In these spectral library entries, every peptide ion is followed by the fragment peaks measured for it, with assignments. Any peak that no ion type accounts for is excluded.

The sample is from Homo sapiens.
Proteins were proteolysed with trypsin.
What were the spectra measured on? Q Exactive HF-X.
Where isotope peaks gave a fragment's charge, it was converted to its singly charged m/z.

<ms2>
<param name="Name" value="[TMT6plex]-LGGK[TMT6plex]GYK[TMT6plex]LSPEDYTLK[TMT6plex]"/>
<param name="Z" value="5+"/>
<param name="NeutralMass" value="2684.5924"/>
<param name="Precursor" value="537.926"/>
<mass>2179.24 2096.21 2068.21 1933.14 1915.13 1818.11 1790.12 1592.02 1574.01 1564.02 1504.99 1476.99 1391.90 1363.91 871.58 814.56 590.41 489.36 376.28 343.25 342.13 315.26 245.18 230.17 227.10 199.11 136.08</mass>
<intensity>0.053 0.056 0.068 1.000 0.038 0.143 0.067 0.308 0.059 0.116 0.128 0.084 0.200 0.049 0.036 0.019 0.101 0.305 0.481 0.026 0.060 0.016 0.017 0.194 0.021 0.016 0.349</intensity>
<annotation>"b14-H2O" "b13" "a13" "b12" "b12-H2O" "b11" "a11" "b9" "b9-H2O" "a9" "b8" "a8" "b7" "a7" "b5" "b4" "y3" "y2" "y1" "b1" "int PED" "a1" "y2 2+" "cleaved tag" "int PE" "int PE-CO" "Y immonium"</annotation>
</ms2>
Estimated probability: 99%